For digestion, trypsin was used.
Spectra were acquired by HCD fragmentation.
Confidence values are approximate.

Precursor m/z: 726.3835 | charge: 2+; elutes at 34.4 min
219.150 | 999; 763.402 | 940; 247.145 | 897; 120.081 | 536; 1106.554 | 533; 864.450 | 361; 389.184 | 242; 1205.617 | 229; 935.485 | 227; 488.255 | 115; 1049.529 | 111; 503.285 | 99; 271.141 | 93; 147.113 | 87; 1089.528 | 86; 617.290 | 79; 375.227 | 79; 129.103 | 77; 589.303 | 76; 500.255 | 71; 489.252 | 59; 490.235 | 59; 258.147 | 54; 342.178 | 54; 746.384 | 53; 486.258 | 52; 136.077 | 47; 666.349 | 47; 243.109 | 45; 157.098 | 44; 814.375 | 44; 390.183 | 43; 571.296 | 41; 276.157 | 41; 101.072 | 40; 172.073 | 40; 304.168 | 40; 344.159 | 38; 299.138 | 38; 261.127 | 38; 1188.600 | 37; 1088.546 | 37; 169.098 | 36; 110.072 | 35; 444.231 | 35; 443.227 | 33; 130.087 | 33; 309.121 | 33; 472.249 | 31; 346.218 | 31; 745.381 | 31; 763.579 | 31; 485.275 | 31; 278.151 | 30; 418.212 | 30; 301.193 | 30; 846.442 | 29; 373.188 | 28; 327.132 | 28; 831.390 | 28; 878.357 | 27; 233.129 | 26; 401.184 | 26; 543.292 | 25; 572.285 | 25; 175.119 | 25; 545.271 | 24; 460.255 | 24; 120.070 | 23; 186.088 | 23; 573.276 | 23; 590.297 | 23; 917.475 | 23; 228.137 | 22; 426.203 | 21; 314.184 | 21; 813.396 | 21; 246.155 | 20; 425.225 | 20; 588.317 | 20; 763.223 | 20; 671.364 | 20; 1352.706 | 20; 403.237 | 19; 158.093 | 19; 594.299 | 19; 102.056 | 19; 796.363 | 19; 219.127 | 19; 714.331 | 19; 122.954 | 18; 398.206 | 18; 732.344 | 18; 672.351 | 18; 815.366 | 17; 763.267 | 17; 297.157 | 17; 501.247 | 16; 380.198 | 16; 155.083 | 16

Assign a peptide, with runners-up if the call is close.
VFVGNATPYQVEK
Est. probability: 99%
Competing matches: none in contention

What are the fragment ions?
  101.072 immonium Q
  102.056 immonium E
  120.081 immonium F
  129.103 y_1-H2O
  130.087 y_1-NH3
  136.077 immonium Y
  147.113 y_1
  157.098 int(VG)
  158.093 int(NA-CO)
  172.073 int(GN)
  186.088 int(NA)
  219.150 a_2
  228.137 int(QV)
  233.129 int(PY-CO)
  243.109 int(GNA)
  247.145 b_2
  258.147 y_2-H2O
  261.127 int(PY)
  271.141 int(VGN)
  276.157 y_2
  304.168 int(FVG)
  342.178 int(VGNA)
  344.159 int(GNAT)
  346.218 b_3
  375.227 y_3
  389.184 int(PYQ)
  403.237 b_4
  418.212 int(FVGN)
  485.275 y_4-H2O
  486.258 y_4-NH3
  488.255 int(PYQV)
  490.235 int(TPYQ)
  500.255 b_5-NH3
  503.285 y_4
  545.271 y_10-NH3^2+
  571.296 b_6-NH3
  588.317 b_6
  666.349 y_5
  746.384 y_6-NH3
  763.402 y_6
  846.442 y_7-H2O
  864.450 y_7
  917.475 y_8-H2O
  935.485 y_8
  1049.529 y_9
  1088.546 y_10-H2O
  1089.528 y_10-NH3
  1106.554 y_10
  1188.600 y_11-NH3
  1205.617 y_11